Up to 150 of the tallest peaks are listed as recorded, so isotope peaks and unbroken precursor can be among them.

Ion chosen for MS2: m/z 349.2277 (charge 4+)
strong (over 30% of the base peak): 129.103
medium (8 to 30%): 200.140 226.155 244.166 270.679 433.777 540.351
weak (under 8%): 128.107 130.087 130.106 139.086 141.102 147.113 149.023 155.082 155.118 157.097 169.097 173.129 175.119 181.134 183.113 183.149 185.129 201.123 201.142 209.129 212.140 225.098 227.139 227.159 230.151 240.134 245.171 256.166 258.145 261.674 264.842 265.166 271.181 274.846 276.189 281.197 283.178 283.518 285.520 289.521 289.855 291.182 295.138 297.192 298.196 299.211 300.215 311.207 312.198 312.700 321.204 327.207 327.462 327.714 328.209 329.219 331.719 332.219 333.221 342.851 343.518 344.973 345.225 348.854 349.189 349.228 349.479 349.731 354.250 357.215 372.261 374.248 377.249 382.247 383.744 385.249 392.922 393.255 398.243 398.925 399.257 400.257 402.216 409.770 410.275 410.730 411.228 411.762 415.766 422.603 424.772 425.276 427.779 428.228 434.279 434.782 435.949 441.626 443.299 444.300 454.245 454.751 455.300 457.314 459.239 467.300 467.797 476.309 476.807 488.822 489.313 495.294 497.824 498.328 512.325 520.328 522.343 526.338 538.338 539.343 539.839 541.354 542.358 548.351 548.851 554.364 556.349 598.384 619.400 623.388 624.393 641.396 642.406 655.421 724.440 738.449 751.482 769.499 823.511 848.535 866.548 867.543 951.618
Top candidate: AKVTKPKTPAKPK (99%)
PTMs: none
Formula: C64H116N18O16
Bond coverage: 12 of 12
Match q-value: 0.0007
Organism: Mus musculus
Annotation:
129.103 → y1-H2O
130.087 → y1-NH3
130.106 → y1-H2O 13C
141.102 → b3-H2O++
147.113 → y1
183.113 → b2-NH3
200.140 → b2
201.142 → b2 13C
226.155 → y2-H2O
227.139 → y2-NH3
227.159 → y2-H2O 13C
244.166 → y2
245.171 → y2 13C
256.166 → b5-NH3++
270.679 → y5++
271.181 → y5++ 13C
281.197 → b3-H2O
285.520 → b8+++
289.521 → y8+++
289.855 → y8+++ 13C
297.192 → int PAK
298.196 → int PAK 13C
299.211 → b3
300.215 → b3 13C
311.207 → int KVT-H2O
312.198 → y6-H2O++
312.700 → y6-H2O++ 13C
321.204 → y6++
329.219 → int KVT
344.973 → precursor-NH3++++
349.228 → precursor++++
349.479 → precursor++++ 13C
349.731 → precursor++++ 13C2
354.250 → y3-H2O
372.261 → y3
377.249 → b7++
382.247 → b4-H2O
385.249 → y7++
398.243 → int KTPA
398.925 → y11+++
399.257 → y11+++ 13C
424.772 → y8-H2O++
427.779 → b8++
433.777 → y8++
434.279 → y8++ 13C
434.782 → y8++ 13C2
441.626 → y12+++
443.299 → y4
444.300 → y4 13C
455.300 → int TKPK
457.314 → int KVTK
467.300 → b9-H2O++
467.797 → b9-H2O++ 13C
476.309 → b9++
476.807 → b9++ 13C
488.822 → y9-H2O++
489.313 → y9-NH3++
495.294 → int PKTPA
497.824 → y9++
498.328 → y9++ 13C
539.343 → y10-H2O++
540.351 → y5
541.354 → y5 13C
542.358 → y5 13C2
548.351 → y10++
548.851 → y10++ 13C
623.388 → y6-H2O
624.393 → y6-H2O 13C
641.396 → y6
751.482 → y7-H2O
769.499 → y7
848.535 → y8-H2O
866.548 → y8

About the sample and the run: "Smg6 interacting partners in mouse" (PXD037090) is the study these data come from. The sample was obtained from Mus musculus. Sample conditions: material: testis lysate; treatment: immunoprecipitation with anti-SMG6. Cleaved with trypsin. Instrument = LTQ Orbitrap Elite; fragmentation = HCD.